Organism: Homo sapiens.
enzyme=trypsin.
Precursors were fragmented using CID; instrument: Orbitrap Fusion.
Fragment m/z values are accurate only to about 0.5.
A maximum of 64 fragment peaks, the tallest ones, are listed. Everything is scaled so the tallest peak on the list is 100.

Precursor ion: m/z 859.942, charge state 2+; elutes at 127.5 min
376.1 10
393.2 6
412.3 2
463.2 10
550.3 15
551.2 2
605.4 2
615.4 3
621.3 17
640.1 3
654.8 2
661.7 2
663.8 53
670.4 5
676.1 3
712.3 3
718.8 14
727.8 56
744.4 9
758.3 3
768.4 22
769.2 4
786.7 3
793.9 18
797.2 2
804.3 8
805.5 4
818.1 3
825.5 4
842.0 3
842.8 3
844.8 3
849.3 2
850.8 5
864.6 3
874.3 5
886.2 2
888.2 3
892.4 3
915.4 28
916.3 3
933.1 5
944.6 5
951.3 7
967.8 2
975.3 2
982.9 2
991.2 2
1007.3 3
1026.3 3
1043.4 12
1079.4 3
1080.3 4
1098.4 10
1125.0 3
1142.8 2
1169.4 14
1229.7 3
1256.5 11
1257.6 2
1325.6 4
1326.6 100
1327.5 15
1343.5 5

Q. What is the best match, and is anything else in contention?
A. TYQPWQFFASSK[+229.1629]
Assignment confidence: almost certain, 99%

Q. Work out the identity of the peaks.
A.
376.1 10 y1
393.2 6 b3
412.3 2 ?
463.2 10 y2
550.3 15 y3
551.2 2 y3 isotope
605.4 2 ?
615.4 3 ?
621.3 17 y4
640.1 3 ?
654.8 2 ?
661.7 2 ?
663.8 53 y9 2+
670.4 5 ?
676.1 3 b5
712.3 3 ?
718.8 14 y10-H2O 2+
727.8 56 y10 2+
744.4 9 ?
758.3 3 ?
768.4 22 y5
769.2 4 y5 isotope
786.7 3 ?
793.9 18 ?
797.2 2 ?
804.3 8 b6
805.5 4 ?
818.1 3 ?
825.5 4 ?
842.0 3 ?
842.8 3 ?
844.8 3 ?
849.3 2 ?
850.8 5 precursor-H2O 2+
864.6 3 ?
874.3 5 ?
886.2 2 ?
888.2 3 ?
892.4 3 ?
915.4 28 y6
916.3 3 y6 isotope
933.1 5 ?
944.6 5 ?
951.3 7 b7
967.8 2 ?
975.3 2 ?
982.9 2 ?
991.2 2 ?
1007.3 3 ?
1026.3 3 ?
1043.4 12 y7
1079.4 3 ?
1080.3 4 b8-H2O
1098.4 10 b8
1125.0 3 ?
1142.8 2 ?
1169.4 14 b9
1229.7 3 y8
1256.5 11 b10
1257.6 2 b10 isotope
1325.6 4 b11-H2O
1326.6 100 y9
1327.5 15 y9 isotope
1343.5 5 b11